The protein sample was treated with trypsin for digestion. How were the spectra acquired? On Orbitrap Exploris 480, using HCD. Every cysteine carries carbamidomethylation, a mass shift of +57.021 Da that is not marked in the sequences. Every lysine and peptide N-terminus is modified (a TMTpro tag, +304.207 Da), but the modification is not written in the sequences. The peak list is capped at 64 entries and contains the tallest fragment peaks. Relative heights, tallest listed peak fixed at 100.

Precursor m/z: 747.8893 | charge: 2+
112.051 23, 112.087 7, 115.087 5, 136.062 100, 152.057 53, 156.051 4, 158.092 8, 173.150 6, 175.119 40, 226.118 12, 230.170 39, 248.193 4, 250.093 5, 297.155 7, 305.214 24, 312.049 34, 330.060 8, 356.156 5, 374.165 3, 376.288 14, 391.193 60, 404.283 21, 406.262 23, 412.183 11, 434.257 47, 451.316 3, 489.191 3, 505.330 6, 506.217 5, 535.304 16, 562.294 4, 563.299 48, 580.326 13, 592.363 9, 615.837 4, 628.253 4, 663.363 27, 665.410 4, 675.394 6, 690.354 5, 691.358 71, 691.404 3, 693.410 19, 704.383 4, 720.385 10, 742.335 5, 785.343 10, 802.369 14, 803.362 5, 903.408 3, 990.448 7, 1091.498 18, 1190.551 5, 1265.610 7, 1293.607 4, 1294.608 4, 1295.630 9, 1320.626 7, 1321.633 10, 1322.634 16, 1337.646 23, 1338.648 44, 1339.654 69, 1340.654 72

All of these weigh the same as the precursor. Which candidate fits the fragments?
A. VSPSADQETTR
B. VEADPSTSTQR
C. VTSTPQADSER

C (VTSTPQADSER).

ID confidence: 99%
Peak annotations:
y3 391.193
y1 175.119
whole tag 305.214
b1 404.283
b4 693.410
y10 1091.498
y7 802.369
a1 376.288
internal PQAD 412.183
y7-17 785.343
b3 592.363
y1-17 158.092
y9 990.448
R-17 immonium 112.087
internal PQA 297.155
b2 505.330
b4-18 675.394
y4 506.217
internal PQADSE 628.253
a4 665.410
y4-17 489.191
y8 903.408
y3-17 374.165